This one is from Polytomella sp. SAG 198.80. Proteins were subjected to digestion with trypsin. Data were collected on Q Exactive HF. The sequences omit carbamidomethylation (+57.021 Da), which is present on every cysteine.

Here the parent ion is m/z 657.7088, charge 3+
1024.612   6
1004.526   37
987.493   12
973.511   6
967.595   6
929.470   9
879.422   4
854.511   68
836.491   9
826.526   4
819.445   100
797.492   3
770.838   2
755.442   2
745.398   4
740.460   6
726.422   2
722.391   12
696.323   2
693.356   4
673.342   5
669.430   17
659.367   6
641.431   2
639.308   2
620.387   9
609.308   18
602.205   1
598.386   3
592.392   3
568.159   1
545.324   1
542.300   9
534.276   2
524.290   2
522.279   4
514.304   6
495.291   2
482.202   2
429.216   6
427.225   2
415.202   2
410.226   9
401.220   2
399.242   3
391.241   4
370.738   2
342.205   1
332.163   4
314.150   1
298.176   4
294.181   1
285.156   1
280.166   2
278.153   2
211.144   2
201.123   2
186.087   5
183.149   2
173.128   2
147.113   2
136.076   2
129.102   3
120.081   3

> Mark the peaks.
{"y1 +K": 147.113, "y2 +M": 278.153, "y3 +L": 391.241, "y4 +M": 522.279, "y5 +S": 609.308, "y6 +L": 722.391, "y7 +P": 819.445, "y7^2": 410.226, "y9 +GQ": 1004.526, "b6": 598.386, "b7 +A": 669.430, "b8 +A": 740.460, "b8^2": 370.738, "b9 +G": 797.492, "b9^2": 399.242, "b10 +G": 854.511, "b11 +I": 967.595, "b12 +G": 1024.612, "y1-18": 129.102, "y7-18^2": 401.220, "y9-17": 987.493, "b2-17": 211.144, "b10-18": 836.491, "a7": 641.431, "VT-28 internal": 173.128, "GQ internal": 186.087, "VT internal": 201.123, "PLS-18 internal": 280.166, "GGIG internal": 285.156, "PLS internal": 298.176, "LSM-18 internal": 314.150, "LSM internal": 332.163, "PLSM internal": 429.216, "PLSML internal": 542.300, "PLSMLM internal": 673.342}

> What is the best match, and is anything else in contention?
KVTVLGAAGGIGQPLSMLMK (prob. 0.99)